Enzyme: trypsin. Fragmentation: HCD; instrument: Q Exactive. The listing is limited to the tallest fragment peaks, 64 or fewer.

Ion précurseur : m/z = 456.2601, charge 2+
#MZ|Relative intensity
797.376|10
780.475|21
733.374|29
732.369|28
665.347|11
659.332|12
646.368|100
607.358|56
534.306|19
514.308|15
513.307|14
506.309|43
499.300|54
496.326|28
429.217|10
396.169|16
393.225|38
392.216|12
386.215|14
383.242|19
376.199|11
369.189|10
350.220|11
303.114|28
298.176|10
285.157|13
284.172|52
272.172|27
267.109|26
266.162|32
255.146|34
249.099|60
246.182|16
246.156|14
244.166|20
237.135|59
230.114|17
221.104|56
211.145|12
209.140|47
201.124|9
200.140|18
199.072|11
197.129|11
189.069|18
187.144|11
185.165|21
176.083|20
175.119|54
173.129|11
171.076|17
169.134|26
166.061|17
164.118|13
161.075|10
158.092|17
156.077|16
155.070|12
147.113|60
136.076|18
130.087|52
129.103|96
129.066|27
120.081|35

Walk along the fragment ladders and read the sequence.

The neutral mass is 910.506 Da for the 2+ precursor at m/z 456.2601.

Start at 19.018 (water plus a proton) and follow the y series from the C-terminus:
y1 147.113: +128.095 = K
y2 284.172: +137.059 = H
y3 383.242: +99.070 = V
y4 496.326: +113.084 = L/I
y? 780.475: +284.149 = a gap, perhaps Q + R
Remainder from the last y ion to MH+: 131.04 = M

b series, N-terminal residue first, counted from a proton (1.007):
b2 189.069: +188.062 = a gap, perhaps G + M, or S + T
b3 303.114: +114.045 = N

Given the precursor mass, the b ion at 189.069 and the y ion at 780.475 break bonds that are 57.02 apart: G
Given the precursor mass, the b ion at 303.114 and the y ion at 496.326 break bonds that are 113.08 apart: L/I

The spectrum matches MGNIIVHK, whose calculated mass is 910.506 Da. These steps cannot tell L from I.

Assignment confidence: 0.99
What each peak is:
m/z 129.103: y1-H2O
m/z 130.087: y1-NH3
m/z 147.113: y1
m/z 161.075: a2
m/z 189.069: b2
m/z 266.162: y2-H2O
m/z 284.172: y2
m/z 303.114: b3
m/z 383.242: y3
m/z 496.326: y4
m/z 780.475: y7